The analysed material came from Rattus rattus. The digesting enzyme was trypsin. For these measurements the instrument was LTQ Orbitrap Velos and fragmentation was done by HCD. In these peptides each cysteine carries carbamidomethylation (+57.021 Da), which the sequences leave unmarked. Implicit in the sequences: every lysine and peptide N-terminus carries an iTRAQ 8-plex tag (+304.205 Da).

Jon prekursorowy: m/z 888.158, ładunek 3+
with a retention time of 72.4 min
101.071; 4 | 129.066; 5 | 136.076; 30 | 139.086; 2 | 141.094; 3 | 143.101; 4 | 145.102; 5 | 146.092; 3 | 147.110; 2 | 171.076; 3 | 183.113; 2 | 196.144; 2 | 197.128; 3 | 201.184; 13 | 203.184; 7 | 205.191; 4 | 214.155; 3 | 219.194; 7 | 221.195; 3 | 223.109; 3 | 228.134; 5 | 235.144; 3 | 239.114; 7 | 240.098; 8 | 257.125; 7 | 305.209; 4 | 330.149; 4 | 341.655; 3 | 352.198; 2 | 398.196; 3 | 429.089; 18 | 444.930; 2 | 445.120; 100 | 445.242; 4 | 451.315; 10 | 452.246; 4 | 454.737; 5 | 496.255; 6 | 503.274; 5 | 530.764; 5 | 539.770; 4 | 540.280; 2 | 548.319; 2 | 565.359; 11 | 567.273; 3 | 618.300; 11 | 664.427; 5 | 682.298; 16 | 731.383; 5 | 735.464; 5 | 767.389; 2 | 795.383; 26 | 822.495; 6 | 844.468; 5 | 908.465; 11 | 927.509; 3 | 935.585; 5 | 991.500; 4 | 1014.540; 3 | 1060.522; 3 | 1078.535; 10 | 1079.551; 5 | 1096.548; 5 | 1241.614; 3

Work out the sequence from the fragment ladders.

With m/z 888.158 and charge 3+, the precursor has a neutral mass of 2661.452 Da.

For the y series, read from the C-terminus and start from water plus a proton (19.018):
y1 451.315: +432.297 = K(+304.21)
y2 565.359: +114.044 = N
y3 664.427: +99.068 = V
y4 735.464: +71.037 = A
y5 822.495: +87.031 = S
y6 935.585: +113.090 = L/I
Mass difference, last y ion to MH+: 1726.87 = residues not identified by this step

b ions read from the N-terminal end; the starting point is a proton (1.007):
b1 452.246: +451.239 = M(+15.99) with the terminal +304.21
b2 567.273: +115.027 = D
b3 682.298: +115.025 = D
b4 795.383: +113.085 = L/I
b5 908.465: +113.082 = L/I
b7 1096.548: +188.083 = tentatively S + T, order unknown

Between the cleavages of b 1096.548 and y 935.585, by the precursor mass: 631.33 = residues not identified by this step

These singly charged ions give only part of the sequence: M(+15.99)DDLL<gap 188.083><gap 631.33>LSAVNK. L is written for L/I.

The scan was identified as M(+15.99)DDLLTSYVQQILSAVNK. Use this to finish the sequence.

188.083 = TS (calculated 188.080)
631.33 = YVQQI (calculated 631.333)
Its calculated mass is 2661.451 Da, and the precursor gives 2661.452.

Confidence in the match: confident, 99%
Peak annotations: immonium Y (136.076); b4 (795.383); b3 (682.298); b5 (908.465); y2 (565.359); b3-64 (618.300); b7-18 (1078.535); y1 (451.315); y5 (822.495); y3 (664.427); b2-64 (503.274); b7 (1096.548); y6 (935.585); y4 (735.464); b7-18 13C (1079.551); b4-64 (731.383); b5-64 (844.468); b6-18 (991.500); immonium Q (101.071); cleaved tag (305.209); b1 (452.246); b2 (567.273); a4 (767.389)